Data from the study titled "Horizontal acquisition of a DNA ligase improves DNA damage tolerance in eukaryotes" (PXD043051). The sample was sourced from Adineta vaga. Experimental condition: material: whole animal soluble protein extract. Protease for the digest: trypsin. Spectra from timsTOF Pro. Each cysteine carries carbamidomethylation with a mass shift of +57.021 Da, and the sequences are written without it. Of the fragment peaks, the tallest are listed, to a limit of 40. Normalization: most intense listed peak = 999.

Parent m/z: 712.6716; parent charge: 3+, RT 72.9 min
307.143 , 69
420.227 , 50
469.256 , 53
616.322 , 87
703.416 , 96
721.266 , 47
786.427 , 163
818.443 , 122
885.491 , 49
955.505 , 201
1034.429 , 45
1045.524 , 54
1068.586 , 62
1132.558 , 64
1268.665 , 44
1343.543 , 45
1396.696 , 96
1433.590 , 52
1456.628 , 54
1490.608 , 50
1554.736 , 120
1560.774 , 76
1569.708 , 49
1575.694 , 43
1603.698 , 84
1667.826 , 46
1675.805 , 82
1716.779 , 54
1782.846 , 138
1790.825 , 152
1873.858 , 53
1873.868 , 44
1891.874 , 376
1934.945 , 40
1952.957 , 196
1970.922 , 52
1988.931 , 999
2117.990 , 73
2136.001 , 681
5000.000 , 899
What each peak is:
1988.93 y17
2136.00 p
1891.87 y16
955.51 y8
1790.83 y15
818.44 y7
703.42 y6
1603.70 b14
1675.81 y14
1560.77 y13
307.14 y2
1068.59 y9
1716.78 b15
1970.92 y17-H2O
1433.59 b12
420.23 y3
1490.61 b13
721.27 internal PTDDYE
1268.67 y11
1873.87 y16-H2O
1575.69 a14
Leading candidate: FPTDDYEEALHDGIILCK
Posterior probability: 99%
Modified residues: only the fixed ones | Monoisotopic mass: 2134.9881 Da | Error: +2.3 ppm | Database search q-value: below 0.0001 | Order not shown by the fragments: Y6-E7, E8-A9, C17-K18